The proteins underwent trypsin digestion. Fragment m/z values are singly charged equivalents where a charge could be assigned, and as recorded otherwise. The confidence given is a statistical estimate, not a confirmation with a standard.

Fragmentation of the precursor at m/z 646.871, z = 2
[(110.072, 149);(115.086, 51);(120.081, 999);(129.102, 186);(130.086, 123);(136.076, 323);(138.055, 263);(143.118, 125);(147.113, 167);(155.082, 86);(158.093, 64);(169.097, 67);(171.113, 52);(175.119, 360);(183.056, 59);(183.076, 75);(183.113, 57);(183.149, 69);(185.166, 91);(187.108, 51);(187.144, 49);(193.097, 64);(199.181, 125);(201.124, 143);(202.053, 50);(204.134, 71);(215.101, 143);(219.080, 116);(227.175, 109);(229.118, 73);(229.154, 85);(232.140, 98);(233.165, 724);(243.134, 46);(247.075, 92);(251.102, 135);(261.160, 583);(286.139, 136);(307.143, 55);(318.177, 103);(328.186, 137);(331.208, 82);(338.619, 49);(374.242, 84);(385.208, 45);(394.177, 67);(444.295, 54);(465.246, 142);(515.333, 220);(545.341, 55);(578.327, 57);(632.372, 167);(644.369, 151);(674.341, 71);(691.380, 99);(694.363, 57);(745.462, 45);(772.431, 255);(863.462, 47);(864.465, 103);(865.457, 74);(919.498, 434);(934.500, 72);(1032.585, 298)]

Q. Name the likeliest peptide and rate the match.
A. LFLFQEAIVGR
Estimated confidence: 0.99

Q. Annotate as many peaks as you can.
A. imm F = 120.081 | y1-NH3 = 158.093 | y1 = 175.119 | y2 = 232.140 | a2 = 233.165 | b2 = 261.160 | y3 = 331.208 | b3 = 374.242 | y4 = 444.295 | y5 = 515.333 | y6 = 644.369 | y7 = 772.431 | y8 = 919.498 | y9 = 1032.585

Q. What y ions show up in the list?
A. y1, y2, y3, y4, y5, y6, y7, y8 and y9.

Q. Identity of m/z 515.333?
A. Peak m/z 515.333 -> y5: the last 5 residues (AIVGR), charge 1+.

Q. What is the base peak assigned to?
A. The signal at m/z 120.081 corresponds to imm F, namely the immonium ion of phenylalanine.

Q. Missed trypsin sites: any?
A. No missed cleavages.